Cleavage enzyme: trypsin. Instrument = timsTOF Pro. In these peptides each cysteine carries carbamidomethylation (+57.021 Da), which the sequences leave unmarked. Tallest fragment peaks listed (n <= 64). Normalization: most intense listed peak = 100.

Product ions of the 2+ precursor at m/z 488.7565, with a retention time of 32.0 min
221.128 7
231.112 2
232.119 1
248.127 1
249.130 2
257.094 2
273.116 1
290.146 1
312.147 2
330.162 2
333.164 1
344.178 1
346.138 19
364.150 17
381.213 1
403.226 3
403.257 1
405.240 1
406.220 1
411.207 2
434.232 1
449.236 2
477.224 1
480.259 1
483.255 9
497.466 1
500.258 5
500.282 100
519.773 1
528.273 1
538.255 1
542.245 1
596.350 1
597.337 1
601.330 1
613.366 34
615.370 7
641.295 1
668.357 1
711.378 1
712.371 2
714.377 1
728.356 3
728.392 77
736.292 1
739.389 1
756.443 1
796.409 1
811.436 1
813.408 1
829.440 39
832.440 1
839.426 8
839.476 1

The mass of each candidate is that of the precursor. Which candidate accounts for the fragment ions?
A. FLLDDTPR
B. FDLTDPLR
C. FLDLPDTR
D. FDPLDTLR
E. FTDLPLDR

FTDLPLDR, candidate E.

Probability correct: 0.99
Ions assigned: {"a2": 221.128, "b2-H2O": 231.112, "y2-NH3": 273.116, "y2": 290.146, "b3-H2O": 346.138, "b3": 364.150, "y3": 403.226, "y7-H2O 2+": 406.220, "y4-NH3": 483.255, "y4": 500.282, "y5": 613.366, "y6": 728.392, "y7-H2O": 811.436, "y7": 829.440}